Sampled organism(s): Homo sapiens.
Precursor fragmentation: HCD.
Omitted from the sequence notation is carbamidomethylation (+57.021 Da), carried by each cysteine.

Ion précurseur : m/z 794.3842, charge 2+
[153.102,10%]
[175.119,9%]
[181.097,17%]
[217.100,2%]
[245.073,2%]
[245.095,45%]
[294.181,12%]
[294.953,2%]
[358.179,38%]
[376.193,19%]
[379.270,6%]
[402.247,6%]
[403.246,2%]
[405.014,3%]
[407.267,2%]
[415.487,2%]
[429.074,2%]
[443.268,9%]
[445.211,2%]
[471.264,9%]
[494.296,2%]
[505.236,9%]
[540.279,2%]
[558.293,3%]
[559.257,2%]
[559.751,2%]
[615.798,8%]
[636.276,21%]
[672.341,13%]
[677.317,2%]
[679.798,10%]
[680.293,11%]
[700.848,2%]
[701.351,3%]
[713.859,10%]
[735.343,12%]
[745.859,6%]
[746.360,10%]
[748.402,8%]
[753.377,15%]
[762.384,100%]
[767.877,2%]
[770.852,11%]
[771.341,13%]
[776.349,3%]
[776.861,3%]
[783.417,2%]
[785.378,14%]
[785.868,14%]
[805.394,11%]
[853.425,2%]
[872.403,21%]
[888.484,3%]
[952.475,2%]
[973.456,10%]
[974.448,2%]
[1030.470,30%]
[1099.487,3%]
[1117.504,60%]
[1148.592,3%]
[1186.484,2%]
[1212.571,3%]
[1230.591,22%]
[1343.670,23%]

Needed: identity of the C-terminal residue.
Arginine (R).

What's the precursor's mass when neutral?
Applying (m/z − 1.00728) × 2 yields 1586.754 Da.

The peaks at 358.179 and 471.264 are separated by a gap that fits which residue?
Taking the difference yields 113.085, in agreement with leucine or isoleucine (L/I), residue mass 113.084.

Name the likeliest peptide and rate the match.
PM[+15.9949]LLSGTHVMEGSGR (prob. 0.99)

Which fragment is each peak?
p-CH4SO++ = 762.384, y11 = 1117.504, b2 = 245.095, b3 = 358.179, y10 = 1030.470, y13 = 1343.670, y12 = 1230.591, y6 = 636.276, y8 = 872.403, y4 = 376.193, b2-CH4SO = 181.097, p-NH3++ = 785.868, p-H2O++ = 785.378, y13++ = 672.341, y7 = 735.343, b3-CH4SO = 294.181, y14-CH4SO++ = 713.859, y14++ M+1 = 746.360, y9 = 973.456, a4 = 443.268, y5 = 505.236, y1 = 175.119, b4 = 471.264, y12++ = 615.798, y14++ = 745.859, y11-H2O = 1099.487, b11 = 1212.571, b5 = 558.293, b8 = 853.425, b4-CH4SO = 407.267, b5-CH4SO = 494.296, b5-H2O = 540.279, a2 = 217.100, y11++ = 559.257